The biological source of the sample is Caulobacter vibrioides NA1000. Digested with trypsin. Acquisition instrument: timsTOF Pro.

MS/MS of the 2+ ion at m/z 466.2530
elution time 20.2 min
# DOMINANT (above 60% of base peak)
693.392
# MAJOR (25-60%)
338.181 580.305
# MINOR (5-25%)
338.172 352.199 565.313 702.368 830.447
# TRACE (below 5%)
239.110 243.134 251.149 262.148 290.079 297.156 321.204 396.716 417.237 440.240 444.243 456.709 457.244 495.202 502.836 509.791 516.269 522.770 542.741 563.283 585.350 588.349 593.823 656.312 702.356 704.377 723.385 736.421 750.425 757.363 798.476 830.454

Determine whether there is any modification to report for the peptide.
No.

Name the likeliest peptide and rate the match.
THLIEYR
Confidence: probable

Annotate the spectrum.
693.39: y5+
580.31: y4+
338.18: y2+
352.20: b3+
251.15: internal HL
239.11: b2+
830.45: y6+
563.28: y4-NH3+
243.13: internal IE
457.24: p-H2O++

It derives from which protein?
Aspartate/glutamate leucyltransferase (bpt, B8GVD8), residues 145 to 151.